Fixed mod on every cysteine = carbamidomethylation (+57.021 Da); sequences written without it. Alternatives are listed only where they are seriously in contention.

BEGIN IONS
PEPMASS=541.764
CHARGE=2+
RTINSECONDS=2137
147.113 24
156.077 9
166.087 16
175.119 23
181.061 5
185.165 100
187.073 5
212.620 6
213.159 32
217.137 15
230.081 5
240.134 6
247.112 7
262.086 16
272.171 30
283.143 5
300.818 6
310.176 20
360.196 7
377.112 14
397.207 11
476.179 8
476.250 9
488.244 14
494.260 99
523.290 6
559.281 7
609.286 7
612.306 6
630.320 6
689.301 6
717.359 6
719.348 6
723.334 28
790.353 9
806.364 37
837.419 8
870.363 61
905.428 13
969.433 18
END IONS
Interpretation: IVM[+15.9949]NDPSYK
Est. probability: 0.99
Alternatives: none
Theoretical neutral mass: 1081.5114 Da | Intensity explained: 70% | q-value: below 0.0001 | Source protein: UDP-glucuronosyltransferase 2B1 (Ugt2b1, P09875) | Species: Rattus norvegicus | Neutral mass: 1081.513 Da | Residues the ladder does not order: none
Assignments: 147.113: y1, 310.176: y2, 397.207: y3, 494.260: y4, 609.286: y5, 723.334: y6, 870.363: y7, 969.433: y8, 213.159: b2, 360.196: b3, 476.250: y4-H2O, 806.364: y7-CH4SO, 185.165: a2, 247.112: internal VM[+15.9949], 262.086: internal M[+15.9949]N, 377.112: internal M[+15.9949]ND, 476.179: internal VM[+15.9949]ND

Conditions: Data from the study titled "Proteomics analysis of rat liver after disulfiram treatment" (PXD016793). Material from Rattus norvegicus was analysed. Liver homogenized in sodium deoxycholate buffer, reduced/alkylated (TCEP, chloroacetamide), trypsin digested, SDB-RPS StageTip cleanup; nanoLC C18 120 min gradient, Q Exactive HF-X DDA top20 HCD positive mode; MaxQuant LFQ. The sample: strain: Sprague-Dawley; material: liver; treatment: disulfiram; dose: 100 mg/kg body weight; medium: standard diet; time: 12 weeks. Proteins were subjected to digestion with trypsin. Peptide fragmentation: HCD.